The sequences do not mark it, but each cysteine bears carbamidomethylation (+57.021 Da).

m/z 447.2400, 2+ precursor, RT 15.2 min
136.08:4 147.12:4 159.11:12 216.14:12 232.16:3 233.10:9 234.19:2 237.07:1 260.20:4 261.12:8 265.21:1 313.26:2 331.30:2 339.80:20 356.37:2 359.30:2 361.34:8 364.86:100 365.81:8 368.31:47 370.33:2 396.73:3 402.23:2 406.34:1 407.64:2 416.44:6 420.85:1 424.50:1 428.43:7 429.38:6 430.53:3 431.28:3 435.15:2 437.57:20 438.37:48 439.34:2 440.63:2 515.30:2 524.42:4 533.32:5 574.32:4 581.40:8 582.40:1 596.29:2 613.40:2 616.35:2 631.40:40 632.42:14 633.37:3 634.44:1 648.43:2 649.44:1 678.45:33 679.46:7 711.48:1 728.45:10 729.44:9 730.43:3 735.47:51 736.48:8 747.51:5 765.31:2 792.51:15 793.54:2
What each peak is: y1 147.12, y2 260.20, y3 361.34, y4 524.42, y5 581.40, y6 678.45, y6^2 339.80, y7 735.47, y7^2 368.31, y8 792.51, y8^2 396.73, b2 159.11, b3 216.14, b4 313.26, b6 533.32, b8 747.51, b6-H2O 515.30, b7-H2O 616.35, parent-H2O^2 438.37, immonium Y 136.08, y5+i 582.40, y6+i 679.46, y7+i 736.48, y8+i 793.54
Best candidate: TGGPGYTIK
Posterior probability: 0.99
Modified residues: none; Formula: C40H64N10O13; Calculated mass: 892.4654 Da; Precursor mass error: +0.0 ppm; Intensity explained: 51%; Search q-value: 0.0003; Cleavage: one end was not made by the enzyme

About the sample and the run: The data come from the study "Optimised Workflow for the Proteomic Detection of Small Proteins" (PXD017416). organism=Bacillus subtilis subsp. subtilis str. 168. Recorded for this sample: strain: 168 trp+; material: cells (intracellular proteins); extract: Arg-C digest; method: LTQ Orbitrap Elite, CID. The fragmentation method was CID. The fragment scans are low resolution (about ±0.5 m/z).